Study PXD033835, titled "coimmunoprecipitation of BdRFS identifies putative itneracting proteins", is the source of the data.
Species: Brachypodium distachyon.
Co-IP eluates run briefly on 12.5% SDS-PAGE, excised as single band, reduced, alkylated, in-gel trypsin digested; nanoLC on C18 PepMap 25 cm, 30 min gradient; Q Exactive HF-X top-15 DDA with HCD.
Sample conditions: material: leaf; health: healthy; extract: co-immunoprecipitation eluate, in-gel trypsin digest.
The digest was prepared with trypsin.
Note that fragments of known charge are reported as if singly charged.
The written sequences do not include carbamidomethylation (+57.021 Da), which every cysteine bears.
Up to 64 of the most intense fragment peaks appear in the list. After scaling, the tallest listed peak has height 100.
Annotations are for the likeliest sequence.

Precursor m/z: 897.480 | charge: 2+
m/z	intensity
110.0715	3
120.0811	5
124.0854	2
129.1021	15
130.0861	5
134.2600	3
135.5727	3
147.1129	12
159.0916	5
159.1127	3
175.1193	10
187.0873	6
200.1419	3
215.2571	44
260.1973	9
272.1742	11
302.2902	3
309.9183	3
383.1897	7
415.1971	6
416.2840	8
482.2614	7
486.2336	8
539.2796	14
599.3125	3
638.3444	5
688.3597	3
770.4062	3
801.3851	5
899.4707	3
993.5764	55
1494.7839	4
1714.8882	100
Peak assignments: 110.0715 (H immonium) | 129.1021 (y1-H2O) | 130.0861 (y1-NH3) | 147.1129 (y1) | 159.0916 (W immonium) | 260.1973 (y2) | 272.1742 (a2) | 415.1971 (b3) | 486.2336 (b4) | 599.3125 (b5) | 801.3851 (b7) | 993.5764 (y8) | 1494.7839 (y13)
Matches:
* WIDALSDPRLTHEIK, very strong, 99%
Formula: C81H128N22O24 | Share of listed intensity explained: 38% | Bond coverage: 7 of 14 | Species: Brachypodium distachyon | Measured neutral mass: 1792.945 Da